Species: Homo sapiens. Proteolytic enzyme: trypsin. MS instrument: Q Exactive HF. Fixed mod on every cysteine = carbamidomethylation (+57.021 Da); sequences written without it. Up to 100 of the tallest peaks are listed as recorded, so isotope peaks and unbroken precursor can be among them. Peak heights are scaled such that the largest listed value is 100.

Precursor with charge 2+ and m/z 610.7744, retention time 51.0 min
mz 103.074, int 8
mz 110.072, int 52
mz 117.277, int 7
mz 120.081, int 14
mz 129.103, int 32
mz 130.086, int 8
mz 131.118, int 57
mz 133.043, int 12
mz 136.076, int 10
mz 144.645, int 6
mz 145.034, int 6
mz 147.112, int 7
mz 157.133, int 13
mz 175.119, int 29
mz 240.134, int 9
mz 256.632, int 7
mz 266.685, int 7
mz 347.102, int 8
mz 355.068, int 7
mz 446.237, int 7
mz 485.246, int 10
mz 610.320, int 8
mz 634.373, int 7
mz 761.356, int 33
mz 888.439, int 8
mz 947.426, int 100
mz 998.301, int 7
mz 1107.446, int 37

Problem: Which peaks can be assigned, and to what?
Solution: y1 +R (175.119), y3 +YF (485.246), y5 +FE (761.356), y7 +GE (947.426), y8 +C (1107.446), int(CGE) (347.102), imm(F) (120.081), imm(C(cam)) (133.043), imm(Y) (136.076)

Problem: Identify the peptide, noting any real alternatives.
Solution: LCGEFEYFR 0.99

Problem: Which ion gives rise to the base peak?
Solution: Peak at m/z 947.426, assigned y7: the last 7 residues (GEFEYFR), charge 1+.

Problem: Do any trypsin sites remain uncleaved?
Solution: Missed sites: 0.